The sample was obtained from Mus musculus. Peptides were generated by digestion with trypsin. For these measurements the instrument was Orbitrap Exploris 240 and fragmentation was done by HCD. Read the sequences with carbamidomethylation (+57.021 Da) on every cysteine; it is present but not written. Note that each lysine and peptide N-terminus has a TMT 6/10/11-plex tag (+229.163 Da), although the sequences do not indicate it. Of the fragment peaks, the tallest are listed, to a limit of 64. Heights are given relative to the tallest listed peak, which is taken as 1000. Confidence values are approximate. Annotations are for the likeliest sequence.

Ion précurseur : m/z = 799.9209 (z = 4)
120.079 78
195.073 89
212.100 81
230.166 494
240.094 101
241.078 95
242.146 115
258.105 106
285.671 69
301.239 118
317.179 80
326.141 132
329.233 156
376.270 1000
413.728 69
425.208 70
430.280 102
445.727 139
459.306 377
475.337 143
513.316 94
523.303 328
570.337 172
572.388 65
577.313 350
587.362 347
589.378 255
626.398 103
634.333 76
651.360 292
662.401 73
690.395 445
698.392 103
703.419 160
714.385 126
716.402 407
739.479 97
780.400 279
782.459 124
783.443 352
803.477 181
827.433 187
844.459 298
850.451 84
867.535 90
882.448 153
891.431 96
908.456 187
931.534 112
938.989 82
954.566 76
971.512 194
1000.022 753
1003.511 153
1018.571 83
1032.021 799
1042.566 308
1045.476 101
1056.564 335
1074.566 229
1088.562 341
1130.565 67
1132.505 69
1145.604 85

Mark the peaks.
| m/z | ion |
|---|---|
| 376.27 | y1 |
| 1032.02 | b16 2+ |
| 230.17 | whole tag |
| 690.40 | b4 |
| 716.40 | y4-CH4SO |
| 459.31 | y2-CH4SO |
| 577.31 | b3 |
| 587.36 | y3-CH4SO |
| 1088.56 | b17 2+ |
| 523.30 | y2 |
| 844.46 | y5-CH4SO |
| 651.36 | y3 |
| 780.40 | y4 |
| 908.46 | y5 |
| 803.48 | b5 |
| 329.23 | b1 |
| 1003.51 | b15 2+ |
| 882.45 | b13 2+ |
| 445.73 | y5-H2O 2+ |
| 301.24 | a1 |
| 242.15 | internal-LQ |
| 931.53 | b6 |
| 258.11 | internal-QE |
| 626.40 | b4-CH4SO |
| 430.28 | b2 |
| 240.09 | internal-QE-H2O |
| 739.48 | b5-CH4SO |
| 891.43 | y5-NH3 |
| 513.32 | b3-CH4SO |
| 867.54 | b6-CH4SO |
| 1018.57 | b7 |
| 938.99 | b14 2+ |
| 120.08 | imm. F |
| 954.57 | b7-CH4SO |
| 634.33 | y3-NH3 |
| 662.40 | a4 |

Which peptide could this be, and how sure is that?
{"VTM(+15.99)ILQSPSFREELEGLIQEQM(+15.99)K": "99%"}

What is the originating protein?
Beta-adducin (Add2, Q9QYB8), residues 54 to 76.

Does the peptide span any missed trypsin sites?
1 left uncut: after R11.

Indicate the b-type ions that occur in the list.
b1, b2, b3, b4, b5, b6, b7, b13, b14, b15, b16 and b17.

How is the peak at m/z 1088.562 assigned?
Peak m/z 1088.562 -> b17 2+: the first 17 residues (VTMILQSPSFREELEGL), charge 2+.